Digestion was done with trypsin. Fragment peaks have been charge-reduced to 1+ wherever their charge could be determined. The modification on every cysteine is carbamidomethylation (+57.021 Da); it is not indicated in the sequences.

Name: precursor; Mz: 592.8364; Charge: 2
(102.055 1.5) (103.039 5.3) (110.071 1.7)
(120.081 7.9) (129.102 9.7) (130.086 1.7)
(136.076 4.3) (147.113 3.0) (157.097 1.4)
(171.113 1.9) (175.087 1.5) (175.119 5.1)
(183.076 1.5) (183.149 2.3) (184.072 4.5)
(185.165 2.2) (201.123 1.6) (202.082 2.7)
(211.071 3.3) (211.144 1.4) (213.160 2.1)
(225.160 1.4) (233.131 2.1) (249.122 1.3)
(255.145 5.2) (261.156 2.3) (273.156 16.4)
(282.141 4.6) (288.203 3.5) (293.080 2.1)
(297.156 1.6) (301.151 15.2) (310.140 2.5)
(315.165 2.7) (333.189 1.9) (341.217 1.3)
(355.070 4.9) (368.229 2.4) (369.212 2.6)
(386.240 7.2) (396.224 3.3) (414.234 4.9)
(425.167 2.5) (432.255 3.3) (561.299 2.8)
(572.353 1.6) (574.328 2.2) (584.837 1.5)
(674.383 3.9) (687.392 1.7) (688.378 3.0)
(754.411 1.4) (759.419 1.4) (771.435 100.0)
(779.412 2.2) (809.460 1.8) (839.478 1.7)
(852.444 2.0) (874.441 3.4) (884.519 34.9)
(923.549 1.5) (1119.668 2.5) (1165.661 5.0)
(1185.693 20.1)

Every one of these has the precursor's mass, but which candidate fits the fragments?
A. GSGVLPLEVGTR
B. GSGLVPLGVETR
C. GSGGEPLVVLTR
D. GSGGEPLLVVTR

A

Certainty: 99%
Interpreted peaks: 102.06 [immonium E], 129.10 [int GV-CO], 157.10 [int GV], 175.12 [y1], 183.15 [int LP-CO], 184.07 [b3-H2O], 185.17 [int VL-CO], 202.08 [b3], 211.14 [int LP], 213.16 [int VL], 273.16 [a4], 301.15 [b4], 333.19 [y3], 386.24 [a5], 396.22 [b5-H2O], 414.23 [b5], 432.26 [y4], 561.30 [y5], 674.38 [y6], 754.41 [y7-NH3], 771.44 [y7], 884.52 [y8]